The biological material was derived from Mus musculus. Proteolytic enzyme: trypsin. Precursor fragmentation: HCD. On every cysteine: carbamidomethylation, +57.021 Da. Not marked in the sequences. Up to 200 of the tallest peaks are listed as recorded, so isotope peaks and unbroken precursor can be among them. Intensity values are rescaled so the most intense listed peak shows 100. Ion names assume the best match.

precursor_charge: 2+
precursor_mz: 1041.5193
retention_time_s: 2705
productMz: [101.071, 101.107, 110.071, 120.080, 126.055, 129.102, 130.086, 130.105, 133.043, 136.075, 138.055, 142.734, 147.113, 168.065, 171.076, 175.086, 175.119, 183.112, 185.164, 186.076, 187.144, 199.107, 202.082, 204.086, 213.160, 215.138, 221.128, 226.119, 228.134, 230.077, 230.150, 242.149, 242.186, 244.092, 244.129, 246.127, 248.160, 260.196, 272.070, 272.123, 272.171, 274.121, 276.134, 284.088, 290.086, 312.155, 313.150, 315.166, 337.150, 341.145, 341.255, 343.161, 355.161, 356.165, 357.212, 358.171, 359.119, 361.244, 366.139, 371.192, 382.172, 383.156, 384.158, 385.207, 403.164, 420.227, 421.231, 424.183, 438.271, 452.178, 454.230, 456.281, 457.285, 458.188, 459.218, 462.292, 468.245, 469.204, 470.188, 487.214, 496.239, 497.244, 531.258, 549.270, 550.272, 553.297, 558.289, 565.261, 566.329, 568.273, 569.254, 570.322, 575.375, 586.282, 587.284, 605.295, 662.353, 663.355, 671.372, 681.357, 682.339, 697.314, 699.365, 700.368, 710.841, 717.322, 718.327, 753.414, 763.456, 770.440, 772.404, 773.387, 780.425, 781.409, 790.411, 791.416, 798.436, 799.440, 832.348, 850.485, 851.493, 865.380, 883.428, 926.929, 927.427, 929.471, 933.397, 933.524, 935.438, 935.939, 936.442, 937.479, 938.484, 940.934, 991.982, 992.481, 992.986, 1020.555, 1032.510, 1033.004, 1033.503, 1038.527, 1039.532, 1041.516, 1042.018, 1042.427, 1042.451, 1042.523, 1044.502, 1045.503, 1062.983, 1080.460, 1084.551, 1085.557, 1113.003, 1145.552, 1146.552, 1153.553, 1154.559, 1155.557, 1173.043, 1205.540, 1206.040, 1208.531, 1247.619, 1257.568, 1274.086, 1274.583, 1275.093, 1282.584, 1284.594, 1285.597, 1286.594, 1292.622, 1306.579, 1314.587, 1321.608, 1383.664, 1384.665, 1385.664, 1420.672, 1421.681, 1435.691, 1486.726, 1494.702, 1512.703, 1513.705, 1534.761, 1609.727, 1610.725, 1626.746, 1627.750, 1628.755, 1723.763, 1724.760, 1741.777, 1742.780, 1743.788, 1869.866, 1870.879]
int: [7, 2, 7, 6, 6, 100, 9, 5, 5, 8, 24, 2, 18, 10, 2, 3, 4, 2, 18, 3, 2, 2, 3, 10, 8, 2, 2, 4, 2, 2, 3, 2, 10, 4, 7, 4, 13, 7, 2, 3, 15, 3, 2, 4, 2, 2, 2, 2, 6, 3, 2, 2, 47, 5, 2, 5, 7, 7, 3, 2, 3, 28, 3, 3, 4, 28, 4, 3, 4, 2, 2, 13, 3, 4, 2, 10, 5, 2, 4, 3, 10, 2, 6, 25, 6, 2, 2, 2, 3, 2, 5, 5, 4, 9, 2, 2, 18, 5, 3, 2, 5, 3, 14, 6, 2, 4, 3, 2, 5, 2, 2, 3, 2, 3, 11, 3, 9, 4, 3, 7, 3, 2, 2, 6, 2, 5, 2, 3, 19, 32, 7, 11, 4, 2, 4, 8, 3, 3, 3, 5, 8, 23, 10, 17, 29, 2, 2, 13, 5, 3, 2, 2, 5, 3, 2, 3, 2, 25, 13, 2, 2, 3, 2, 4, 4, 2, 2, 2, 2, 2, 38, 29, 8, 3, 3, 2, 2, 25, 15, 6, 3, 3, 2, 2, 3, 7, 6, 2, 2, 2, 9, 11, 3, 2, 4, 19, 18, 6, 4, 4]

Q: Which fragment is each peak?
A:
- 147.11: y1+ +K
- 260.20: y2+ +L
- 420.23: y3+ +C
- 549.27: y4+ +E
- 662.35: y5+ +I
- 790.41: y6+ +Q
- 937.48: y7+ +F
- 1038.53: y8+ +T
- 1153.55: y9+ +D
- 1284.59: y10+ +M
- 1383.66: y11+ +V
- 1512.70: y12+ +E
- 1626.75: y13+ +N
- 1741.78: y14+ +D
- 1869.87: y15+ +K
- 935.44: y15++
- 991.98: y16++ +L
- 213.16: b2+ +VL
- 341.26: b3+ +K
- 456.28: b4+ +D
- 570.32: b5+ +N
- 699.37: b6+ +E
- 798.44: b7+ +V
- 929.47: b8+ +M
- 1044.50: b9+ +D
- 1145.55: b10+ +T
- 1292.62: b11+ +F
- 1420.67: b12+ +Q
- 710.84: b12++
- 129.10: y1-H2O+
- 130.09: y1-NH3+
- 242.19: y2-H2O+
- 531.26: y4-H2O+
- 772.40: y6-H2O+
- 773.39: y6-NH3+
- 568.27: y9-H2O++
- 1494.70: y12-H2O+
- 1609.73: y13-NH3+
- 1723.76: y14-H2O+
- 1724.76: y14-NH3+
- 926.93: y15-NH3++
- 438.27: b4-H2O+
- 553.30: b5-NH3+
- 681.36: b6-H2O+
- 682.34: b6-NH3+
- 780.43: b7-H2O+
- 781.41: b7-NH3+
- 185.16: a2+
- 671.37: a6+
- 770.44: a7+
- 1032.51: precursor-H2O++
- 1033.00: precursor-NH3++
- 1041.52: precursor++
- 202.08: internal DN-CO
- 230.08: internal DN
- 242.15: internal QI
- 244.09: internal NE
- 244.13: internal KD
- 246.13: internal CL-CO
- 274.12: internal CL
- 276.13: internal FQ
- 343.16: internal NEV
- 357.21: internal LKD
- 358.17: internal KDN
- 359.12: internal DNE
- 371.19: internal QIE
- 403.16: internal IEC
- 458.19: internal DNEV
- 487.21: internal KDNE
- 101.07: imm(Q)
- 101.11: imm(K)
- 120.08: imm(F)
- 133.04: imm(C(cam))
- 130.11: y1-H2O+ isotope
- 421.23: y3+ isotope
- 457.29: b4+ isotope
- 550.27: y4+ isotope
- 663.36: y5+ isotope
- 700.37: b6+ isotope
- 791.42: y6+ isotope
- 799.44: b7+ isotope
- 927.43: y15-NH3++ isotope
- 935.94: y15++ isotope
- 936.44: y15++ 2nd isotope
- 938.48: y7+ isotope
- 992.48: y16++ isotope
- 992.99: y16++ 2nd isotope
- 1033.50: precursor-NH3++ isotope
- 1039.53: y8+ isotope
- 1042.02: precursor++ isotope
- 1042.52: precursor++ 2nd isotope
- 1045.50: b9+ isotope
- 1146.55: b10+ isotope
- 1154.56: y9+ isotope
- 1155.56: y9+ 2nd isotope
- 1285.60: y10+ isotope
- 1286.59: y10+ 2nd isotope
- 1384.67: y11+ isotope
- 1385.66: y11+ 2nd isotope
- 1421.68: b12+ isotope
- 1513.71: y12+ isotope
- 1610.73: y13-NH3+ isotope
- 1627.75: y13+ isotope
- 1628.76: y13+ 2nd isotope
- 1742.78: y14+ isotope
- 1743.79: y14+ 2nd isotope
- 1870.88: y15+ isotope

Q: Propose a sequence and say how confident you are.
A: {"VLKDNEVMDTFQIECLK": "high"}